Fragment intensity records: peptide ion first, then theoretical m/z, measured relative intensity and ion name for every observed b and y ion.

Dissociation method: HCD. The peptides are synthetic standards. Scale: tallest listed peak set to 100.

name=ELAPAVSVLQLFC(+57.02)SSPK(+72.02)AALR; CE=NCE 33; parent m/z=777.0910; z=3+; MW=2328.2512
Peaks
175.119	18% <y1>;
243.134	35% <b2>;
288.203	10% <y2>;
314.171	9% <b3>;
359.240	11% <y3>;
364.227	37% <y6^2>;
407.743	5% <y7^2>;
411.224	6% <b4>;
430.277	15% <y4>;
482.261	11% <b5>;
581.329	11% <b6>;
630.393	8% <y5>;
668.361	6% <b7>;
727.446	100% <y6>;
767.430	12% <b8>;
814.478	43% <y7>;
880.514	9% <b9>;
901.510	78% <y8>;
1008.572	8% <b10>;
1121.656	6% <b11>;
1428.755	3% <b13>

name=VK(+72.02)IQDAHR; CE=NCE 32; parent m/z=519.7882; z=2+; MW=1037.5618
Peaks
175.119	33% <y1>;
300.192	62% <b2>;
312.178	5% <y2>;
313.654	1% <y5^2>;
370.196	4% <y6^2>;
383.215	15% <y3>;
413.276	8% <b3>;
498.242	23% <y4>;
626.300	48% <y5>;
739.385	100% <y6>;
864.457	2% <b7>;
939.501	9% <y7>

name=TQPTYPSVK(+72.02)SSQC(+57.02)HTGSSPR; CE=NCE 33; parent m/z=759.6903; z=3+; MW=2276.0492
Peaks
175.119	21% <y1>;
230.114	100% <b2>;
272.172	21% <y2>;
446.236	7% <y4>;
503.257	28% <y5>;
604.305	35% <y6>;
688.330	7% <b6>;
741.364	30% <y7>

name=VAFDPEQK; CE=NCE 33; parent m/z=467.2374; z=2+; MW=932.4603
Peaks
147.113	7% <y1>;
171.113	27% <b2>;
251.137	2% <y4^2>;
275.171	19% <y2>;
318.181	1% <b3>;
404.214	4% <y3>;
433.208	1% <b4>;
501.267	100% <y4>;
616.294	13% <y5>;
763.362	22% <y6>;
834.399	20% <y7>

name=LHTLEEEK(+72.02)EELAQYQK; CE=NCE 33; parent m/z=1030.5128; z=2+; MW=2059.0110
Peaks
147.113	19% <y1>;
251.150	100% <b2>;
275.171	12% <y2>;
352.198	33% <b3>;
438.235	25% <y3>;
465.282	8% <b4>;
566.293	12% <y4>;
594.325	9% <b5>;
637.330	14% <y5>;
879.457	7% <y7>;
973.971	11% <y15^2>;
1008.500	12% <y8>;
1052.526	12% <b8>;
1181.568	14% <b9>;
1310.611	13% <b10>;
1466.701	9% <y11>;
1494.732	12% <b12>;
1595.744	12% <y12>;
1708.828	8% <y13>;
1809.875	13% <y14>

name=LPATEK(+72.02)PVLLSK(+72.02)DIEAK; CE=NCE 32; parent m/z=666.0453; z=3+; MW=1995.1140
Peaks
147.113	25% <y1>;
211.144	7% <b2>;
218.150	25% <y2>;
282.181	6% <b3>;
288.155	8% <y5^2>;
347.193	17% <y3>;
356.697	25% <b6^2>;
383.229	11% <b4>;
388.213	8% <y6^2>;
405.224	41% <b7^2>;
431.729	8% <y7^2>;
454.758	13% <b8^2>;
460.277	23% <y4>;
488.271	19% <y8^2>;
511.300	11% <b9^2>;
512.271	20% <b5>;
544.814	1% <y9^2>;
567.842	1% <b10^2>;
575.304	39% <y5>;
594.348	3% <y10^2>;
642.874	1% <y11^2>;
712.388	84% <b6>;
768.930	1% <b13^2>;
775.420	29% <y6>;
809.440	5% <b7>;
825.472	7% <b14^2>;
862.452	100% <y7>;
893.496	1% <y15^2>;
908.509	67% <b8>;
925.511	1% <b16^2>;
975.536	72% <y8>;
1021.593	27% <b9>;
1088.620	38% <y9>;
1134.677	7% <b10>;
1187.688	2% <y10>;
1221.709	2% <b11>;
1284.741	2% <y11>

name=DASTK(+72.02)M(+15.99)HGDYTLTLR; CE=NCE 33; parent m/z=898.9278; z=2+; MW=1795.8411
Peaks
175.119	44% <y1>;
187.071	15% <b2>;
274.103	8% <b3>;
288.203	10% <y2>;
375.151	4% <b4>;
389.251	15% <y3>;
502.335	8% <y4>;
538.280	19% <y9^2>;
575.267	9% <b5>;
603.382	13% <y5>;
611.798	9% <y10^2>;
711.856	11% <y11^2>;
762.380	17% <y12^2>;
766.446	36% <y6>;
805.896	15% <y13^2>;
841.414	6% <y14^2>;
859.361	5% <b7>;
881.473	23% <y7>;
938.494	89% <y8>;
1075.553	100% <y9>;
1222.589	22% <y10>

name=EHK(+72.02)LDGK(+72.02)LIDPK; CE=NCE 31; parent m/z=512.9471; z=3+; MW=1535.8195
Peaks
134.058	1% <b2^2>;
147.113	33% <y1>;
180.100	1% <y3^2>;
234.116	1% <b3^2>;
244.166	100% <y2>;
267.109	5% <b2>;
293.184	1% <y5^2>;
348.172	1% <b5^2>;
359.193	8% <y3>;
421.753	1% <y7^2>;
467.225	12% <b3>;
472.277	13% <y4>;
476.740	4% <b7^2>;
479.266	3% <y8^2>;
533.282	1% <b8^2>;
580.309	6% <b4>;
585.361	23% <y5>;
695.336	3% <b5>;
704.396	1% <y11^2>;
785.477	1% <y6>;
842.498	1% <y7>;
952.473	7% <b7>;
957.525	1% <y8>;
1065.557	2% <b8>

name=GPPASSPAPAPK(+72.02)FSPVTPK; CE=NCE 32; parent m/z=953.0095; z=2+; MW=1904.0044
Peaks
147.113	59% <y1>;
155.081	100% <b2>;
244.166	55% <y2>;
252.134	41% <b3>;
323.171	29% <b4>;
345.213	12% <y3>;
410.203	19% <b5>;
497.235	34% <b6>;
536.805	7% <y9^2>;
541.334	44% <y5>;
620.850	16% <y11^2>;
628.366	18% <y6>;
639.330	11% <b13^2>;
656.369	2% <y12^2>;
665.325	18% <b8>;
704.895	5% <y13^2>;
762.378	15% <b9>;
775.435	12% <y7>;
833.415	12% <b10>;
875.972	3% <y17^2>;
924.499	9% <y18^2>;
930.468	15% <b11>;
975.551	5% <y8>;
1072.604	63% <y9>;
1130.584	3% <b12>;
1240.694	74% <y11>;
1277.652	1% <b13>;
1311.731	9% <y12>;
1364.684	6% <b14>;
1408.783	92% <y13>;
1495.816	20% <y14>;
1582.848	4% <y15>;
1750.937	11% <y17>

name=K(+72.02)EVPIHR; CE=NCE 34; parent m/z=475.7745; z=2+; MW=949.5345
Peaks
175.119	26% <y1>;
261.661	6% <y4^2>;
311.195	1% <y5^2>;
312.178	10% <y2>;
330.166	40% <b2>;
425.262	4% <y3>;
429.234	17% <b3>;
522.315	100% <y4>;
526.287	1% <b4>;
621.383	48% <y5>;
750.426	23% <y6>

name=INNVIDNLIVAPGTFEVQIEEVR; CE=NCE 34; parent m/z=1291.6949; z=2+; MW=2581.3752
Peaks
175.119	12% <y1>;
228.134	15% <b2>;
274.187	13% <y2>;
342.177	23% <b3>;
403.230	8% <y3>;
441.246	24% <b4>;
532.273	3% <y4>;
554.330	7% <b5>;
645.357	3% <y5>;
669.357	6% <b6>;
773.415	6% <y6>;
783.400	12% <b7>;
872.484	10% <y7>;
896.484	18% <b8>;
1001.526	3% <y8>;
1148.595	3% <y9>;
1306.664	8% <y11>;
1403.717	100% <y12>;
1474.754	61% <y13>;
1573.822	51% <y14>;
1686.906	26% <y15>;
1799.990	3% <y16>;
1914.033	3% <y17>

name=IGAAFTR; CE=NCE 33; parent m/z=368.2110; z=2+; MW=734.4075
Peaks
171.113	11% <b2>;
175.119	57% <y1>;
242.150	4% <b3>;
276.167	4% <y2>;
313.187	4% <b4>;
423.235	100% <y3>;
494.272	26% <y4>;
565.309	12% <y5>;
622.331	67% <y6>

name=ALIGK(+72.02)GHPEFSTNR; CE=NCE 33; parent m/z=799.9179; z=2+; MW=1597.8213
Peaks
175.119	6% <y1>;
185.128	14% <b2>;
289.162	2% <y2>;
298.213	3% <b3>;
355.234	12% <b4>;
390.210	2% <y3>;
425.706	2% <y7^2>;
477.242	7% <y4>;
494.236	6% <y8^2>;
522.747	2% <y9^2>;
555.350	2% <b5>;
612.372	3% <b6>;
622.805	7% <y10^2>;
624.310	11% <y5>;
651.315	20% <y11^2>;
707.857	23% <y12^2>;
749.430	16% <b7>;
753.353	5% <y6>;
764.399	5% <y13^2>;
846.483	1% <b8>;
850.405	100% <y7>;
975.526	3% <b9>;
987.464	16% <y8>;
1044.486	44% <y9>;
1122.594	2% <b10>;
1209.626	1% <b11>;
1244.602	7% <y10>;
1301.623	35% <y11>;
1414.707	8% <y12>;
1424.717	1% <b13>

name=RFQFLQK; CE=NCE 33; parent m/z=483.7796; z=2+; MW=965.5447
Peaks
147.113	32% <y1>;
275.171	9% <y2>;
290.156	2% <b4^2>;
304.177	6% <b2>;
346.698	2% <b5^2>;
388.255	4% <y3>;
432.235	48% <b3>;
535.324	2% <y4>;
579.304	100% <b4>;
692.388	91% <b5>;
810.451	2% <y6>;
820.446	41% <b6>